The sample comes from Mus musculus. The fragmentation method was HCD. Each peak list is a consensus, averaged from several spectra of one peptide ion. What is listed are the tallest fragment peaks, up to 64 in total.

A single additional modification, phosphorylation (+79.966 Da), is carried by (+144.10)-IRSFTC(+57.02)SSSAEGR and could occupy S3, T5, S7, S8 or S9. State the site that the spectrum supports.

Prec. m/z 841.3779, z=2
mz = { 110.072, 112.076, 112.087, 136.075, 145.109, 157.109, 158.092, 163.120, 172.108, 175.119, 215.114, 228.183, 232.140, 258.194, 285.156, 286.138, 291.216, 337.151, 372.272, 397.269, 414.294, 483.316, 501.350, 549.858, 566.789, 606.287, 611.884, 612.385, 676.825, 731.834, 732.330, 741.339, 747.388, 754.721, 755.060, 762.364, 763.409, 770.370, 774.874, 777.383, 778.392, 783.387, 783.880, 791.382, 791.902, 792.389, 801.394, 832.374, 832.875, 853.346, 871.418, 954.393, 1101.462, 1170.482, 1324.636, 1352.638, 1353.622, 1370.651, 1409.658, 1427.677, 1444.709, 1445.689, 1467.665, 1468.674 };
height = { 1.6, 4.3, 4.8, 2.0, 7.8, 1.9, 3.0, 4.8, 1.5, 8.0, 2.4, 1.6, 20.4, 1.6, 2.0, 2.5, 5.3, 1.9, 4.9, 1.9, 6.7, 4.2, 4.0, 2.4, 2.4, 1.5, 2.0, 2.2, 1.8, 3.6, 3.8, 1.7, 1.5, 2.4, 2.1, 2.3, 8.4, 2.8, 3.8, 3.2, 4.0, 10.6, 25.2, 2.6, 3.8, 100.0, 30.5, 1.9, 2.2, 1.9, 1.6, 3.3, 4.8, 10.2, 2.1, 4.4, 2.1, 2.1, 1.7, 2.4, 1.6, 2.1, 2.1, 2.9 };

There is a fit between y9 at 954.393 and y10 at 1101.462 and S3, and none between y9 at 954.393 and y10 at 1101.462 and T5. The assignment to S3 agrees with y8 at 853.346, y9 at 954.393 and y10 at 1101.462, while the assignment to S7 does not. What is seen for y8 at 853.346, y9 at 954.393 and y10 at 1101.462 fits S3 and does not fit S8. Position of the modification: S3. Written out: (+144.10)-IRS(+79.97)FTC(+57.02)SSSAEGR.

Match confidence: 99%
Annotation:
m/z 112.09: R-NH3 immonium
m/z 145.11: intact tag
m/z 157.11: y1-H2O
m/z 158.09: y1-NH3
m/z 175.12: y1
m/z 215.11: y2-NH3
m/z 232.14: y2
m/z 258.19: b1
m/z 397.27: b2-NH3
m/z 414.29: b2
m/z 483.32: b3-H3PO4
m/z 606.29: y6
m/z 676.83: b11-H3PO4++
m/z 792.39: prec-H3PO4++
m/z 832.37: prec-H2O++
m/z 832.88: prec-H2O++ 13C
m/z 853.35: y8
m/z 954.39: y9
m/z 1101.46: y10
m/z 1170.48: y11-H3PO4
m/z 1352.64: b11-H3PO4
m/z 1353.62: b11-H3PO4 13C
m/z 1409.66: b12-H3PO4